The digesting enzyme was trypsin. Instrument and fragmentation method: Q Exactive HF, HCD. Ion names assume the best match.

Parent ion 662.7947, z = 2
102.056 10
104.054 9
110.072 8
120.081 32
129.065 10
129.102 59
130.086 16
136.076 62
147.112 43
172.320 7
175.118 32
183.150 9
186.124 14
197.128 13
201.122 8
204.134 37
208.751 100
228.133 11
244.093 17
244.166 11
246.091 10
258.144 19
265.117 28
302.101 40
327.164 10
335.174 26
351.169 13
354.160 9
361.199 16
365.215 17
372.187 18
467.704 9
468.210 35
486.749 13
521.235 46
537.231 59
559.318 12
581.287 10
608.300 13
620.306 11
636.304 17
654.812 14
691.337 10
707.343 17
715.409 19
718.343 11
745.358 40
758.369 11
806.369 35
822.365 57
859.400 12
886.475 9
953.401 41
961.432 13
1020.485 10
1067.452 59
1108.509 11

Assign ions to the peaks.
147.112  y1
204.134  y2
351.169  y3
537.231  y5
636.304  y6
707.343  y7
822.365  y8
953.401  y9
1067.452  y10
258.144  b3
372.187  b4
129.102  y1-H2O
130.086  y1-NH3
186.124  y2-H2O
758.369  y8-CH4SO
228.133  internal-AVG
102.056  Imm-E
104.054  Imm-M

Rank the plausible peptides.
SGINMDAVGEM(+15.99)GK, probability 95%; or SGINM(+15.99)DAVGEMGK, probability 5%